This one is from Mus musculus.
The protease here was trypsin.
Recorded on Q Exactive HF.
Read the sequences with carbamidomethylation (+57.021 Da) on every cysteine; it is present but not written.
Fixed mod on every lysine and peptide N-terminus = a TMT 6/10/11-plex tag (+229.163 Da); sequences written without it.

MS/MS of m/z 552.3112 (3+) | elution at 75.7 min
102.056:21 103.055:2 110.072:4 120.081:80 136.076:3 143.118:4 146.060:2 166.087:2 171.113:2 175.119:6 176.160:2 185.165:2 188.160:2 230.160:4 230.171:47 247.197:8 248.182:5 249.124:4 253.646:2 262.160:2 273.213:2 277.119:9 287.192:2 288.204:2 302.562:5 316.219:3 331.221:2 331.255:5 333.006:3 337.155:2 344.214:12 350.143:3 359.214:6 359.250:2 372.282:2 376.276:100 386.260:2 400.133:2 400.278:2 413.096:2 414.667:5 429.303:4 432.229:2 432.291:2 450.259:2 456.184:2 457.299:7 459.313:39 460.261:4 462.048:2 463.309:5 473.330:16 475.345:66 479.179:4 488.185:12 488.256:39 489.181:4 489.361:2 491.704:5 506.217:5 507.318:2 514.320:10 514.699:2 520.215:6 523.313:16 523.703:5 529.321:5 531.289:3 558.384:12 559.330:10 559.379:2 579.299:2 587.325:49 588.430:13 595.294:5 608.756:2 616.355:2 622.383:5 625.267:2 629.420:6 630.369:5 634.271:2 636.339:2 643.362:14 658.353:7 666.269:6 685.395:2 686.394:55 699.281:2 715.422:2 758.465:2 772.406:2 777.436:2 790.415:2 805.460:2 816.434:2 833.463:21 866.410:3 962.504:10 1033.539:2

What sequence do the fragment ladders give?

The precursor sits at m/z 552.3112 with charge 3+, so the neutral mass is 1653.912 Da.

The y-ion series, read from the C-terminus, with a start of 19.018 (water plus a proton):
y1 376.276: +357.258 = K(+229.16)
y2 523.313: +147.037 = M(+15.99)
y3 622.383: +99.070 = V
Remainder from the last y ion to MH+: 1032.54 = an open gap

Series: b; read from: N-terminus; start: a proton (1.007):
b1 359.214: +358.207 = E with the terminal +229.16
b2 488.256: +129.042 = E
b3 587.325: +99.069 = V
b4 686.394: +99.069 = V
b5 833.463: +147.069 = F
b6 962.504: +129.041 = E
b7 1033.539: +71.035 = A
Last b ion to whole peptide (MH+, less water): 603.37 = an open gap

The assignment is EEVVFEAVM[Oxidation]K, and calculation gives its mass as 1653.905 Da.

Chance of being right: 99%
Interpreted peaks:
| m/z | ion |
|---|---|
| 376.276 | y1 |
| 523.313 | y2 |
| 262.160 | y2^2 |
| 622.383 | y3 |
| 359.214 | b1 |
| 488.256 | b2 |
| 587.325 | b3 |
| 686.394 | b4 |
| 833.463 | b5 |
| 962.504 | b6 |
| 1033.539 | b7 |
| 359.250 | y1-17 |
| 459.313 | y2-64 |
| 230.160 | y2-64^2 |
| 253.646 | y2-17^2 |
| 558.384 | y3-64 |
| 629.420 | y4-64 |
| 758.465 | y5-64 |
| 331.221 | a1 |
| 460.261 | a2 |
| 559.330 | a3 |
| 143.118 | int(AV-28) |
| 171.113 | int(AV) |
| 249.124 | int(FE-28) |
| 277.119 | int(FE) |
| 102.056 | imm. E |
| 120.081 | imm. F |
| 230.171 | intact tag |